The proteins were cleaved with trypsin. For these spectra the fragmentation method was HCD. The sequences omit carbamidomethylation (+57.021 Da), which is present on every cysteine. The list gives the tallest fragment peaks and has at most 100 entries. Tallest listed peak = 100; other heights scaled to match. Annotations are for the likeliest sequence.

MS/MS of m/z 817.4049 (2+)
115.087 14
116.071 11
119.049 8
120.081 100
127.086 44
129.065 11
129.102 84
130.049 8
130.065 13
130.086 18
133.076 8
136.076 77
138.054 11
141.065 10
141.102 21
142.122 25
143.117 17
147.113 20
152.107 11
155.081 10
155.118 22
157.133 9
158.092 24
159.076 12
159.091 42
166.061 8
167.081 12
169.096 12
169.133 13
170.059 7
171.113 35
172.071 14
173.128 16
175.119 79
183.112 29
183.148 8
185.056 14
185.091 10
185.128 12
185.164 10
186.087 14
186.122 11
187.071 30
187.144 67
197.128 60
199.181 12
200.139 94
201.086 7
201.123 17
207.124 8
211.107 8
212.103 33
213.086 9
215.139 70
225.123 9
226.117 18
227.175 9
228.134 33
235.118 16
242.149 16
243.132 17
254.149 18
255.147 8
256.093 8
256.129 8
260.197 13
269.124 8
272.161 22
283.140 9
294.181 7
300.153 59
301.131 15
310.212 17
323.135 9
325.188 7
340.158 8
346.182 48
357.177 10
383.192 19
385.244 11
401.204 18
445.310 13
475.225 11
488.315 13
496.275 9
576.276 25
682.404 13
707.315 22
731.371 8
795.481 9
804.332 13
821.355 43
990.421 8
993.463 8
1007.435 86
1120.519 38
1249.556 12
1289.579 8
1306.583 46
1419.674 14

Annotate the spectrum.
m/z 158.092: y1-17
m/z 159.091: Imm-W
m/z 175.119: y1
m/z 187.144: a2
m/z 197.128: b2-18
m/z 215.139: b2
m/z 254.149: internal TLG-18
m/z 272.161: internal TLG
m/z 300.153: internal LGE
m/z 310.212: b3-18
m/z 346.182: y3
m/z 385.244: b4
m/z 401.204: internal TLGE
m/z 475.225: y4
m/z 496.275: b5-18
m/z 576.276: y5
m/z 707.315: y6
m/z 804.332: y7-17
m/z 821.355: y7
m/z 1007.435: y8
m/z 1120.519: y9
m/z 1249.556: y10
m/z 1306.583: y11
m/z 1419.674: y12

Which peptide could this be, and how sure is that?
1. LTLGEIWNMTEGNR (secure)